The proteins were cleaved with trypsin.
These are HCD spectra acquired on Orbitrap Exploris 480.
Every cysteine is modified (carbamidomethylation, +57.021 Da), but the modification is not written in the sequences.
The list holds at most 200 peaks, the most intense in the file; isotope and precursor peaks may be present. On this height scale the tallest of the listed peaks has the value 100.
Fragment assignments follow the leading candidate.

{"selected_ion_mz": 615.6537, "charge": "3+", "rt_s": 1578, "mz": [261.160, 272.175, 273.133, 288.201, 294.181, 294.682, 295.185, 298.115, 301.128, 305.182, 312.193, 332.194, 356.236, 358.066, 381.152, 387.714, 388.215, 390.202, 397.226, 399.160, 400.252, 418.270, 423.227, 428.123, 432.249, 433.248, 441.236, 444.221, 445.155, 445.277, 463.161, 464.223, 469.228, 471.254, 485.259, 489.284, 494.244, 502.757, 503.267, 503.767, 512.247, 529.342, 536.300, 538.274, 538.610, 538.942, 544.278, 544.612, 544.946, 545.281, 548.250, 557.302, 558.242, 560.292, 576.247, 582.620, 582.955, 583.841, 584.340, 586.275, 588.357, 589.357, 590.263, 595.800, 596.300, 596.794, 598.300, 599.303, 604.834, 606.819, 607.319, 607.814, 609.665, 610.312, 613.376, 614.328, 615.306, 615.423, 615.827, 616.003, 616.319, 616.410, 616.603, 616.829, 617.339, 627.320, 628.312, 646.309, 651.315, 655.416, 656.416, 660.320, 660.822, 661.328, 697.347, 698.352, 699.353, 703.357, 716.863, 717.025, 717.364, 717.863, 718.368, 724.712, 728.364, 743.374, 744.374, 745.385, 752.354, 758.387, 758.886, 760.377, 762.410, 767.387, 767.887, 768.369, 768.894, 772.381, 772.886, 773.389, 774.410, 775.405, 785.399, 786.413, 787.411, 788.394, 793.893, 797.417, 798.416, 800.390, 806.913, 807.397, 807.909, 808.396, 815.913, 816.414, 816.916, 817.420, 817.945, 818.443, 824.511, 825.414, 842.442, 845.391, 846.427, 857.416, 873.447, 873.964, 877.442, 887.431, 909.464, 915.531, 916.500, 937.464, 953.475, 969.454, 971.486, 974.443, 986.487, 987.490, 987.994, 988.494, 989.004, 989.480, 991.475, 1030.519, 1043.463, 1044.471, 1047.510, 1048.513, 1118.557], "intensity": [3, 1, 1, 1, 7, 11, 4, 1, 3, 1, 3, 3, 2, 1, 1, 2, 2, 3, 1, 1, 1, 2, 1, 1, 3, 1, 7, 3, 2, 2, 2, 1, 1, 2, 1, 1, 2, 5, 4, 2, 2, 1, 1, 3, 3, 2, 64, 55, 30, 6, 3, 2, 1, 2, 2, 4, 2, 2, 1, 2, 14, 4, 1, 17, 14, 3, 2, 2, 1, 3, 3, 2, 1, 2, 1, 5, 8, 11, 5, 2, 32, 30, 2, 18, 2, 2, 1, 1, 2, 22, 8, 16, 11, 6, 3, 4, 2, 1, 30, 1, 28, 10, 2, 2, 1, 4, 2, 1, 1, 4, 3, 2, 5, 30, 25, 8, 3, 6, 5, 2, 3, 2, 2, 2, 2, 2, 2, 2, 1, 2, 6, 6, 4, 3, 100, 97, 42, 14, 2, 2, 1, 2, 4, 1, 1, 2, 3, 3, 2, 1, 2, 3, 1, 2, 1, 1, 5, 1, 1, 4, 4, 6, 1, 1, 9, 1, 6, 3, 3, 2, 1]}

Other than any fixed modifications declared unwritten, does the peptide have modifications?
No modification to report.

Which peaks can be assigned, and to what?
294.181 b3-18; 294.682 y5(2+); 295.185 y5(2+) isotope; 312.193 b3; 387.714 y7(2+); 388.215 y7(2+) isotope; 441.236 internal PTLE; 494.244 y9-17(2+); 502.757 y9(2+); 544.278 y14(3+); 544.612 y14(3+) isotope; 544.946 y14(3+) 2nd isotope; 545.281 y14(3+) 3rd isotope; 588.357 y5; 589.357 y5 isotope; 595.800 y10(2+); 596.300 y10(2+) isotope; 651.315 y11-18(2+); 660.320 y11(2+); 660.822 y11(2+) isotope; 661.328 y11(2+) 2nd isotope; 716.863 y12(2+); 717.364 y12(2+) isotope; 717.863 y12(2+) 2nd isotope; 718.368 y12(2+) 3rd isotope; 728.364 internal PTLEWT; 758.387 y13-18(2+); 758.886 y13-18(2+) isotope; 767.387 y13(2+); 767.887 y13(2+) isotope; 806.913 y14-18(2+); 807.397 y14-17(2+); 815.913 y14(2+); 816.414 y14(2+) isotope; 816.916 y14(2+) 2nd isotope; 817.420 y14(2+) 3rd isotope; 987.490 y9-17

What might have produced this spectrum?
TLPTLEWTEADGTVRR
Confidence: confident